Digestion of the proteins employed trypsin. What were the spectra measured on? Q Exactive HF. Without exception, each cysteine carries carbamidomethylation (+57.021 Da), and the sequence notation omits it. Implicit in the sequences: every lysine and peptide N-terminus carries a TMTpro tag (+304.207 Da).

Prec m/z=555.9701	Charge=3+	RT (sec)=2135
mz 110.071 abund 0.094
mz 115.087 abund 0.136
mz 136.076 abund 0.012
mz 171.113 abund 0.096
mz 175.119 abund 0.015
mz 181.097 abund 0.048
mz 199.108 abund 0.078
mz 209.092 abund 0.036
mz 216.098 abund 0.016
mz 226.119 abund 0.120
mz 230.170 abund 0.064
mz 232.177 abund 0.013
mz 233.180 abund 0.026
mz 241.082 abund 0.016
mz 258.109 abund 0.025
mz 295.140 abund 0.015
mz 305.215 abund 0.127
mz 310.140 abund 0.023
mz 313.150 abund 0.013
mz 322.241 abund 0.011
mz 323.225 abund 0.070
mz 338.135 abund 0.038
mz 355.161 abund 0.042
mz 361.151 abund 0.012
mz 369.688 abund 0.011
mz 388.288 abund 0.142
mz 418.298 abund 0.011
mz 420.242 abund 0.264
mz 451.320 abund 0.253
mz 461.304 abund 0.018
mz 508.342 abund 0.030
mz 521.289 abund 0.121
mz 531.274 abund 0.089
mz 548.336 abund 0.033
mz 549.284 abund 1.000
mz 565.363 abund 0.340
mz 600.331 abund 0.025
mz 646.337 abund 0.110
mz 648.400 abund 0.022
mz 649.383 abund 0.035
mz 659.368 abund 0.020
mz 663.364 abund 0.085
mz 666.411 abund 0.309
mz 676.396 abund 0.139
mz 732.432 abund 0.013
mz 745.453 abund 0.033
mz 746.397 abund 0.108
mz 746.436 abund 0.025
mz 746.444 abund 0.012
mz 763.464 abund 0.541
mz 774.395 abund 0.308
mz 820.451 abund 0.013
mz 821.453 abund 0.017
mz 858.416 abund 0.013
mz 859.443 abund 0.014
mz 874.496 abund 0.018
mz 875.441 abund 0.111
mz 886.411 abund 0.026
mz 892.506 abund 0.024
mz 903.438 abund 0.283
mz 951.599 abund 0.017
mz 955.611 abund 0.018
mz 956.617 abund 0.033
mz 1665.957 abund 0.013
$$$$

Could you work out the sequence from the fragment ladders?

Precursor m/z = 555.9701, charge = 3+, neutral mass = 1664.888 Da.

y series read C-terminus first; origin at water plus a proton (19.018):
y1 451.320: +432.302 = K(+304.21)
y2 565.363: +114.043 = N
y3 666.411: +101.048 = T
y4 763.464: +97.053 = P
y5 892.506: +129.042 = E
Delta mass, final y ion to intact peptide (MH+): 773.39 = a gap (residues unknown)

Reading the b ions from the N-terminus, with a proton (1.007) as the start:
b1 420.242: +419.235 = D with the terminal +304.21
b2 549.284: +129.042 = E
b3 646.337: +97.053 = P
b4 774.395: +128.058 = Q
b5 903.438: +129.043 = E

With a calculated mass of 1664.887 Da, DEPQEPTNK is the matched peptide.

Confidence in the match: 0.99
Fragment assignments:
549.284	b2
763.464	y4
565.363	y2
666.411	y3
774.395	b4
903.438	b5
420.242	b1
451.320	y1
305.215	tag ion
521.289	a2
226.119	internal-PQ
875.441	a5
646.337	b3
746.397	a4
171.113	internal-PT-CO
531.274	b2-H2O
199.108	internal-PT
181.097	internal-PT-H2O
355.161	internal-EPQ
649.383	y3-NH3
548.336	y2-NH3
745.453	y4-H2O
886.411	b5-NH3
258.109	internal-QE
746.436	y4-NH3
892.506	y5
648.400	y3-H2O
874.496	y5-H2O
216.098	internal-TN
295.140	internal-PTN-H2O
313.150	internal-PTN